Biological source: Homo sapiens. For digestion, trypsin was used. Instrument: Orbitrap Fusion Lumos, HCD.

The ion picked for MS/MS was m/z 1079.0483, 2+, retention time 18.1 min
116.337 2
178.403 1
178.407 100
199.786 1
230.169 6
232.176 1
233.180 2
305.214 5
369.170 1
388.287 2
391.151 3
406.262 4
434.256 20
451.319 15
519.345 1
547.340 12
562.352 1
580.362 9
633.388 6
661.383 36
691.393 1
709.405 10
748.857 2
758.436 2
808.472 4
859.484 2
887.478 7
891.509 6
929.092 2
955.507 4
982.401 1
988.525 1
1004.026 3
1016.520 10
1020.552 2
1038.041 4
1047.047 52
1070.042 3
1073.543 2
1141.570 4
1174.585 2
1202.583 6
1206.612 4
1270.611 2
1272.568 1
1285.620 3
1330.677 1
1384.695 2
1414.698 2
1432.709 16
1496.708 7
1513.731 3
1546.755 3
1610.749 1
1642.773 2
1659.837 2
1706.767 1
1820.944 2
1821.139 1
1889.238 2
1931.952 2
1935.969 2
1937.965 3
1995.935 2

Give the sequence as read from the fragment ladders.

Since the precursor at m/z 1079.0483 has charge 2+, its neutral mass is 2156.082 Da.

y series, read from the C-terminus, beginning at water plus a proton (19.018):
y1 451.319: +432.301 = K(+304.21)
y2 580.362: +129.043 = E
y3 709.405: +129.043 = E
y4 808.472: +99.067 = V
y5 955.507: +147.035 = M(+15.99)
y ion 1141.570: +186.063 = maybe W, or A + D, or E + G; order not shown
y ion 1270.611: +129.041 = E
y ion 1496.708: +226.097 = maybe E + P; order not shown
y ion 1610.749: +114.041 = N
From the end of the y ladder to the whole peptide (MH+): 546.34 = maybe E + L/I, after taking off the terminal +304.21; order not shown

b series, N-terminal end first, starting from the mass of a proton (1.007):
b1 434.256: +433.249 = E with the terminal +304.21
b2 547.340: +113.084 = L/I
b3 661.383: +114.043 = N
b4 758.436: +97.053 = P
b5 887.478: +129.042 = E
b6 1016.520: +129.042 = E
b7 1073.543: +57.023 = G
b8 1202.583: +129.040 = E
b ion 1706.767: +504.184 = residues not identified by this step
Taking water and the last b ion from MH+ leaves 432.31 = K(+304.21)

Matched to [+304.2071]-ELNPEEGEM[+15.9949]VEEK[+304.2071], 2156.080 Da calc. The masses do not tell L from I, so that choice is not read from the ladders.

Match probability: 99%
Marked peaks: 305.214 = whole tag, 406.262 = a1, 434.256 = b1, 451.319 = y1, 519.345 = a2, 547.340 = b2, 562.352 = y2-H2O, 580.362 = y2, 633.388 = a3, 661.383 = b3, 691.393 = y3-H2O, 709.405 = y3, 748.857 = y10++, 758.436 = b4, 808.472 = y4, 859.484 = a5, 887.478 = b5, 891.509 = y5-CH4SO, 955.507 = y5, 988.525 = a6, 1016.520 = b6, 1020.552 = y6-CH4SO, 1047.047 = prec-CH4SO++, 1070.042 = prec-H2O++, 1073.543 = b7, 1141.570 = y7, 1174.585 = a8, 1202.583 = b8, 1206.612 = y8-CH4SO, 1270.611 = y8, 1285.620 = b9-CH4SO, 1384.695 = b10-CH4SO, 1432.709 = y10-CH4SO, 1496.708 = y10, 1513.731 = b11-CH4SO, 1546.755 = y11-CH4SO, 1610.749 = y11, 1642.773 = b12-CH4SO, 1659.837 = y12-CH4SO, 1706.767 = b12